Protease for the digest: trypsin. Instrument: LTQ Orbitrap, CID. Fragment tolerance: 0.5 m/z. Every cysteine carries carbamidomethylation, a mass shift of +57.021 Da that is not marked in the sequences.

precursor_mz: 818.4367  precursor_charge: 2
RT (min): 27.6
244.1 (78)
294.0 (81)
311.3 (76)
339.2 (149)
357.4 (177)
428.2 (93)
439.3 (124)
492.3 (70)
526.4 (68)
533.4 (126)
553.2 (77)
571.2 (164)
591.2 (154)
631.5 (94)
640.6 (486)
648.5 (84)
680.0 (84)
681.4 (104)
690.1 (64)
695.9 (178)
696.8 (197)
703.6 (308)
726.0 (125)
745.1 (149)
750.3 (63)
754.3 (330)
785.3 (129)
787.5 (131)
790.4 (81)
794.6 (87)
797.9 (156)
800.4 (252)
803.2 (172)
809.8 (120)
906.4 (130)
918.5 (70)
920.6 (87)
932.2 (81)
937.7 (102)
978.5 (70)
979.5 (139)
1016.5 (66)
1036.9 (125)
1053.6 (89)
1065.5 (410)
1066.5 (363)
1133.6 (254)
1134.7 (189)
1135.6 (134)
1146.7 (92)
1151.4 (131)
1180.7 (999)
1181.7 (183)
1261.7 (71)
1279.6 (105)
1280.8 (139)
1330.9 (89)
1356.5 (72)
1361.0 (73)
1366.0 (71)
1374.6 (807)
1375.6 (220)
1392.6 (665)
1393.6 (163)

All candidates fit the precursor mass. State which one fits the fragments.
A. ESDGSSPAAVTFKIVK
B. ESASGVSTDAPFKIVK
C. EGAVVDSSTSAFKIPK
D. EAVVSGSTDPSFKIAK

C, peptide EGAVVDSSTSAFKIPK. Matched ions (b and y): 3 for A, 6 for B, 18 for C and 3 for D.

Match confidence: 0.99
Marked peaks: 244.1 y2; 339.2 b4-H2O or y3-H2O; 357.4 y3 or b4; 428.2 a5; 533.4 y10++; 553.2 b6-H2O; 571.2 b6; 640.6 y12++ or b13++; 690.1 y13++; 703.6 y6; 754.3 y15++; 790.4 y7; 809.8 parent-H2O++; 978.5 y9; 1065.5 y10; 1133.6 b12-H2O; 1134.7 b12-H2O iso1; 1151.4 b12; 1180.7 y11; 1181.7 y11 iso1; 1279.6 b13 or y12; 1374.6 b14-H2O; 1375.6 b14-H2O iso1; 1392.6 b14; 1393.6 b14 iso1